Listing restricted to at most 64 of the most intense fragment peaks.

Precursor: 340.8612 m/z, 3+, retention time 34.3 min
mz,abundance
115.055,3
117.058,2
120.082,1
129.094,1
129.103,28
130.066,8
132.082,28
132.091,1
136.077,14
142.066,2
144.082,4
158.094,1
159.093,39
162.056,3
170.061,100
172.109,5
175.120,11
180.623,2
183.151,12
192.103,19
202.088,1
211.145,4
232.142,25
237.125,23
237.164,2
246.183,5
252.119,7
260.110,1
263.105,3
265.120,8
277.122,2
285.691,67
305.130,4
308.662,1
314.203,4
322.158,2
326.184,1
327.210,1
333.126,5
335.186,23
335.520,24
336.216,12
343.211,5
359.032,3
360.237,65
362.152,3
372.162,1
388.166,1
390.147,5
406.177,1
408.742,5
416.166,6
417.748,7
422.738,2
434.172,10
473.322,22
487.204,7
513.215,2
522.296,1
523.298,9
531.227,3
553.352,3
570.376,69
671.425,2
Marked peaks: y1 = 175.120; y2 = 232.142; y3 = 360.237; y3²⁺ = 180.623; y4 = 473.322; y4²⁺ = 237.164; y5 = 570.376; y5²⁺ = 285.691; y6 = 671.425; y6²⁺ = 336.216; y7²⁺ = 417.748; y1-NH3 = 158.094; y3-NH3 = 343.211; y3-NH3²⁺ = 172.109; y5-NH3 = 553.352; y6-H2O²⁺ = 327.210; y7-H2O²⁺ = 408.742; a2 = 322.158; precursor-NH3³⁺ = 335.186; internal PI-CO = 183.151; internal PI = 211.145; internal YT-CO = 237.125; internal YT = 265.120; imm. Y = 136.077; imm. W = 159.093; precursor-NH3³⁺ M+1 = 335.520
Best match: WYTPIKGR
How sure: 0.99
Elemental formula: C49H73N13O11
Precursor error: +6.4 ppm
Matched intensity: 61%
Bonds covered: 7 of 7
Protein: Anthrax toxin receptor 2 (ANTXR2, P58335)
Position in protein: 444-451
Neutral mass: 1019.562 Da
Stretches of unproven order: none

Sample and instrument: Species of origin: Homo sapiens. The sample was digested using trypsin. Fragmentation was done with HCD.